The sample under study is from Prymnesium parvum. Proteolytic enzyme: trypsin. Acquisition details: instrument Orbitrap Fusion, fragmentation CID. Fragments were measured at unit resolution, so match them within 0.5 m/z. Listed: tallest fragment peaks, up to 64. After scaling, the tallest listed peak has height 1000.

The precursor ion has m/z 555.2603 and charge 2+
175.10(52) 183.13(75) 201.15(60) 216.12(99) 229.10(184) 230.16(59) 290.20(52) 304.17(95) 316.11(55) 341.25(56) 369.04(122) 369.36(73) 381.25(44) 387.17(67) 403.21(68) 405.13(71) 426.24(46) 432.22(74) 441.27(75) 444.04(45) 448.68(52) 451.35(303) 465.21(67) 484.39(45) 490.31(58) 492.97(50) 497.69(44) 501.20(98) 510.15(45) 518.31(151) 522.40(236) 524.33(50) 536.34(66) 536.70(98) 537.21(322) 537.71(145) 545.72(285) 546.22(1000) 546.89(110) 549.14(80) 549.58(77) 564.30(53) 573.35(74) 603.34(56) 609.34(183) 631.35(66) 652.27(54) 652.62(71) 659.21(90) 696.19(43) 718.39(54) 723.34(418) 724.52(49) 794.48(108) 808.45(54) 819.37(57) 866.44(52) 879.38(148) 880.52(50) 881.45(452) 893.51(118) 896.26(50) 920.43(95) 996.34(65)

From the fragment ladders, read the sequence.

The precursor m/z of 555.2603 at charge 2+ translates to a neutral mass of 1108.506 Da.

Starting from water plus a proton (19.018), the y series reads from the C-terminus:
y1 175.10: +156.08 = R
y2 304.17: +129.07 = E
y3 451.35: +147.18 = F
y4 522.40: +71.05 = A
y5 609.34: +86.94 = S
y6 723.34: +114.00 = N
y7 794.48: +71.14 = A
y8 881.45: +86.97 = S
Step from the last y ion to MH+: 228.06 = perhaps D + L/I, or E + V, or M + P, or N + N (order unknown)

b ions, from the N-terminus, starting at a proton (1.007):
b2 229.10: +228.09 = perhaps D + L/I, or E + V, or M + P, or N + N (order unknown)
b3 316.11: +87.01 = S
b4 387.17: +71.06 = A
b5 501.20: +114.03 = N
b7 659.21: +158.01 = perhaps A + S, or G + T (order unknown)
MH+ - H2O - last b ion: 432.29 = unidentified residues

Together the steps give <gap 228.09>SANSAFER, with each open stretch written as its mass.

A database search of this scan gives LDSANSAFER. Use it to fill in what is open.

228.09 = LD (calculated 228.111)
Its calculated mass is 1108.515 Da, and the precursor gives 1108.506.

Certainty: 0.99
Peak assignments:
ion	m/z
y_1	175.10
y_2	304.17
y_3	451.35
y_4	522.40
y_5	609.34
y_6	723.34
y_7	794.48
y_8	881.45
y_8^2+	441.27
b_2	229.10
b_3	316.11
b_4	387.17
b_5	501.20
b_7	659.21
a_2	201.15
a_7	631.35
precursor-18^2+	546.22
y_6 isotope	724.52